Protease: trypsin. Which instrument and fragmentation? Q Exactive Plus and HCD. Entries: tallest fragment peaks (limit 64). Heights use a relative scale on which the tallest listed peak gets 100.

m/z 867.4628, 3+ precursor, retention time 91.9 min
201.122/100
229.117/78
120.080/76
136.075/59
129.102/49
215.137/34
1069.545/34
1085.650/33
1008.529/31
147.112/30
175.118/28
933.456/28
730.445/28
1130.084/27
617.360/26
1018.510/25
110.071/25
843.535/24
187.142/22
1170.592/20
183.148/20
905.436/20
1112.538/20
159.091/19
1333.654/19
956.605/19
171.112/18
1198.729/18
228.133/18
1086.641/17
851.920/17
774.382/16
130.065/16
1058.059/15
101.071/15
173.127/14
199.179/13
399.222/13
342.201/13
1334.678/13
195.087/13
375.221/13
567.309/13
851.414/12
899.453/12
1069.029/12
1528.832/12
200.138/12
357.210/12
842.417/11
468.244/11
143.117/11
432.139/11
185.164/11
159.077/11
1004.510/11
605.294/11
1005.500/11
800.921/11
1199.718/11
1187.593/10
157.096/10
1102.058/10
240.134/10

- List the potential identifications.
  DILGSVGAETEDSQIELLLK[GG]EVK - 0.99

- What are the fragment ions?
  201.12	a(2)
229.12	b(2)
129.10	y(1)-H2O
1085.65	y(8)
1008.53	y(17)++
147.11	y(1)
730.45	y(5)
1130.08	y(20)++
617.36	y(4)
843.54	y(6)
956.61	y(7)
1198.73	y(9)
228.13	internal VGA
1058.06	y(18)++
101.07	immonium Q
399.22	b(4)
342.20	b(3)
375.22	y(3)
567.31	b(6)-H2O
1528.83	y(12)
357.21	y(3)-H2O
842.42	b(9)
468.24	b(5)-H2O